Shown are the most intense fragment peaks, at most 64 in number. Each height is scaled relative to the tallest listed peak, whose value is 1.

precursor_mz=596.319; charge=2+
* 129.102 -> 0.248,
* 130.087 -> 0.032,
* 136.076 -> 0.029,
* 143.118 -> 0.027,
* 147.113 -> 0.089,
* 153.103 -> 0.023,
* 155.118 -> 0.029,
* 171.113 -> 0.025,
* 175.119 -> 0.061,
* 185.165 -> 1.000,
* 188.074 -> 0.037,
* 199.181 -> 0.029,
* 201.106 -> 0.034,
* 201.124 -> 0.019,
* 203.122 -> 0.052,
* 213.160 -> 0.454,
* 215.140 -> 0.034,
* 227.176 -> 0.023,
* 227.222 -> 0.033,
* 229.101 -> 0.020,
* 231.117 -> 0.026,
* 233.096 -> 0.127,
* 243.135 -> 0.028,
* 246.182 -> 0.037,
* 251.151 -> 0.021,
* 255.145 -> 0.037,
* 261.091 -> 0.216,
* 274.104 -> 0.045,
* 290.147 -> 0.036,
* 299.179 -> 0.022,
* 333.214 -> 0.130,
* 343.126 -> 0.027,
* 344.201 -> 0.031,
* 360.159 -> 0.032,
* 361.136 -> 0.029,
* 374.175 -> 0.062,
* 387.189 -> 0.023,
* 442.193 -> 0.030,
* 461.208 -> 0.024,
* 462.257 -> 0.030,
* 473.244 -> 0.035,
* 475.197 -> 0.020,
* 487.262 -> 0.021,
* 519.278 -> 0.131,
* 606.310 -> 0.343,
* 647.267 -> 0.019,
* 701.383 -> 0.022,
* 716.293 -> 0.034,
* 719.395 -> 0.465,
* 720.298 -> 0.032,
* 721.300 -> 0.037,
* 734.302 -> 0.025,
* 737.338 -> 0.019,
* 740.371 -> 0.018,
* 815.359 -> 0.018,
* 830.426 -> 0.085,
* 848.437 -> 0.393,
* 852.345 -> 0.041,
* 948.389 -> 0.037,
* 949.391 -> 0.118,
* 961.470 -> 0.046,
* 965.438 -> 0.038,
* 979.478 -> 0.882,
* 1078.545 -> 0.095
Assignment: LVMELSGESVK
Conf.: secure
Mods: none
Share of listed intensity explained: 84%
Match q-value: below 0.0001
Source protein: NADH dehydrogenase [ubiquinone] iron-sulfur protein 2, mitochondrial (ndufs2, F1Q4N4)
Organism: Danio rerio
Measured neutral mass: 1190.623 Da
Order not fixed by the main ion series: none
Peak identities: y1-H2O = 129.102, y1-NH3 = 130.087, y1 = 147.113, a2 = 185.165, internal LS = 201.124, internal VM-CO = 203.122, b2 = 213.160, internal EL-CO = 215.140, internal VM = 231.117, internal ME-CO = 233.096, internal EL = 243.135, y2 = 246.182, internal ME = 261.091, internal SGE = 274.104, y3 = 333.214, b3 = 344.201, internal VME = 360.159, internal SGES = 361.136, internal MEL = 374.175, internal ELSG = 387.189, internal MELS = 461.208, y4 = 462.257, b4 = 473.244, y5 = 519.278, y6 = 606.310, y7-H2O = 701.383, y7 = 719.395, y8-H2O = 830.426, y8 = 848.437, y9-H2O = 961.470, y9 = 979.478, y10 = 1078.545

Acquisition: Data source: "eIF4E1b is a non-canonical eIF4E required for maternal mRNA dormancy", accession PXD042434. Origin (species): Danio rerio. For digestion, trypsin was used. Note that fragmentation was by HCD.